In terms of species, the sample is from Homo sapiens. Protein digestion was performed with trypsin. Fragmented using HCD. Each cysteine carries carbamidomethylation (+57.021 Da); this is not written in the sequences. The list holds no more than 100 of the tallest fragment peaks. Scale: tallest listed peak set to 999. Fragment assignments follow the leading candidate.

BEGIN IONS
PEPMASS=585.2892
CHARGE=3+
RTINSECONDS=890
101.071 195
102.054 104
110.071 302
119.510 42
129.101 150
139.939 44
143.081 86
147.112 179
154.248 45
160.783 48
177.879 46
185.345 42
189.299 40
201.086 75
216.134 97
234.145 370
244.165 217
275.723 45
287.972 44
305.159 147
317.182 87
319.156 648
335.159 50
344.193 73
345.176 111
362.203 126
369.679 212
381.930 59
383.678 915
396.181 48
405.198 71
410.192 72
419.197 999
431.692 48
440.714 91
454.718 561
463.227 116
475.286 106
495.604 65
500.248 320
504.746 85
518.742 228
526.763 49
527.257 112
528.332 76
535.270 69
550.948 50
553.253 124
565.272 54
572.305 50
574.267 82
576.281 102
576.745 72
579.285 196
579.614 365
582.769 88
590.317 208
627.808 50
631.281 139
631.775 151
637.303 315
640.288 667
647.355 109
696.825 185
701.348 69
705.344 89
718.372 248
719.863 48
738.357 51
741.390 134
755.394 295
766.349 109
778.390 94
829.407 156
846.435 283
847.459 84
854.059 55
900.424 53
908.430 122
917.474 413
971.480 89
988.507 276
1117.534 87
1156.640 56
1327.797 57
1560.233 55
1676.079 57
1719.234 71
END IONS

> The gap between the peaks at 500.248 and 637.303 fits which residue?
The spacing of 137.055 matches histidine (H), whose residue mass is 137.059.

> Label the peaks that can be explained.
147.112 (y1), 234.145 (y2), 362.203 (y3), 475.286 (y4), 590.317 (y5), 718.372 (y6), 846.435 (y7), 917.474 (y8), 988.507 (y9), 1117.534 (y10), 627.808 (y11^2), 500.248 (b4), 637.303 (b5), 319.156 (b5^2), 766.349 (b6), 383.678 (b6^2), 419.197 (b7^2), 908.430 (b8), 454.718 (b8^2), 518.742 (b9^2), 582.769 (b10^2), 640.288 (b11^2), 696.825 (b12^2), 129.101 (y1-H2O), 216.134 (y2-H2O), 344.193 (y3-H2O), 345.176 (y3-NH3), 572.305 (y5-H2O), 701.348 (y6-NH3), 829.407 (y7-NH3), 900.424 (y8-NH3), 971.480 (y9-NH3), 410.192 (b7-H2O^2), 574.267 (b10-NH3^2), 631.281 (b11-H2O^2), 631.775 (b11-NH3^2), 738.357 (a6), 579.285 (precursor-H2O^3), 579.614 (precursor-NH3^3), 143.081 (int. AA), 201.086 (int. AE), 101.071 (imm(Q)), 102.054 (imm(E)), 110.071 (imm(H))

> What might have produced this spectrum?
  [Acetyl]-RTAEHEAAQQDLQSK	99%

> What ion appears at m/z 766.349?
What appears at m/z 766.349 is b6, namely the first 6 residues (RTAEHE), charge 1+.

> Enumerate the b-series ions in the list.
b4, b5, b6, b7, b8, b9, b10, b11 and b12.